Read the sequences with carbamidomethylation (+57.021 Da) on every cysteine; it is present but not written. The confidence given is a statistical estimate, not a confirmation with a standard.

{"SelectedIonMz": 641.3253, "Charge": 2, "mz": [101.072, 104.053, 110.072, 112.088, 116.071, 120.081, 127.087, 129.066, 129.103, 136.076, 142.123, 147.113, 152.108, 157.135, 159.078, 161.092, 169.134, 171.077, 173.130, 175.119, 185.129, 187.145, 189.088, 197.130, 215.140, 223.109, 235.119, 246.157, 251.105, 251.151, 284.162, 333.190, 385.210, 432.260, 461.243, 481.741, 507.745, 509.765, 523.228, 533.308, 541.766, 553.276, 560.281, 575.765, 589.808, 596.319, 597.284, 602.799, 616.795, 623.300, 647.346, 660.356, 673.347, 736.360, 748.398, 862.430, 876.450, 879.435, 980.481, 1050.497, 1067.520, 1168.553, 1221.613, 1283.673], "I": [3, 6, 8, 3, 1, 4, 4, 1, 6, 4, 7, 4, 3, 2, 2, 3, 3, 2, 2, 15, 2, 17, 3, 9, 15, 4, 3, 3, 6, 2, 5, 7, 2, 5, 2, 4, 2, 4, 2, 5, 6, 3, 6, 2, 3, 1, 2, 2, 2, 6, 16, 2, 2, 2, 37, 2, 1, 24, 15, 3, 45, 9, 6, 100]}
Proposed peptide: LTSTMTNTVSAR (very high)
Precursor error: -2.7 ppm
Source protein: Methyl-accepting chemotaxis protein II (tar, A0A7H8UFM5)
Species: Enterobacter cloacae
Residues whose order the peaks leave open: none
Labelled peaks:
- immonium M, 104.053
- immonium R-NH3, 112.088
- int(SA), 159.078
- int(TS-CO), 161.092
- int(TS-H2O), 171.077
- y1, 175.119
- a2, 187.145
- int(TS), 189.088
- b2-H2O, 197.130
- b2, 215.140
- y2, 246.157
- b3-H2O, 284.162
- y3, 333.190
- b4-H2O, 385.210
- y4, 432.260
- y9-H2O²⁺, 481.741
- y5, 533.308
- y6, 647.346
- y7, 748.398
- y8, 879.435
- y9, 980.481
- y10-NH3, 1050.497
- y10, 1067.520
- y11, 1168.553

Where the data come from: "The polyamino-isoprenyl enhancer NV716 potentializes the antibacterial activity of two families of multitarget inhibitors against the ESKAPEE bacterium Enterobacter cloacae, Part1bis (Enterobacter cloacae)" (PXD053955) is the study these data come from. Organism: Enterobacter cloacae. Recorded for this sample: strain: ATCC 23355; material: cell lysate; extract: streptavidin enrichment of click-labelled proteins. Protease for the digest: trypsin. MS instrument: Q Exactive Plus. Charge deconvolution was applied to those fragments whose charge was readable.